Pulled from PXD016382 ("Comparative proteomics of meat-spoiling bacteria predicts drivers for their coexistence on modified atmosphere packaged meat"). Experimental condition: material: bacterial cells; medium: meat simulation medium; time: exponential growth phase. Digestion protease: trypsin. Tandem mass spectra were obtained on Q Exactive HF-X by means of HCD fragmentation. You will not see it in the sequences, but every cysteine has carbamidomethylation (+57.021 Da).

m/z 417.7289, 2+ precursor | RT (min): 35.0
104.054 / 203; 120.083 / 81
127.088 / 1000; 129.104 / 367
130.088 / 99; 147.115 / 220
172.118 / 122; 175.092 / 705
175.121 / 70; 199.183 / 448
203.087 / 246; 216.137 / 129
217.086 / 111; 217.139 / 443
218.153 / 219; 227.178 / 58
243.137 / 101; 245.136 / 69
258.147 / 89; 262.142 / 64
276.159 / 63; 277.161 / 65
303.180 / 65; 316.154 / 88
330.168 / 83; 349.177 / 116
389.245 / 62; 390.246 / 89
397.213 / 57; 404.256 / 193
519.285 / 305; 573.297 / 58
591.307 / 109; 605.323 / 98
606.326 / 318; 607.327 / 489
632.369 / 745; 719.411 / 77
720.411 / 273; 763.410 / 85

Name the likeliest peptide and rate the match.
AMLDSVAK
Confidence: almost certain

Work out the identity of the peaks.
104.054 (immonium M); 129.104 (y1-H2O); 130.088 (y1-NH3); 147.115 (y1); 175.092 (a2); 203.087 (b2); 218.153 (y2); 258.147 (internal SVA); 316.154 (internal LDS); 404.256 (y4); 519.285 (y5); 632.369 (y6); 763.410 (y7)

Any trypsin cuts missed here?
No missed sites.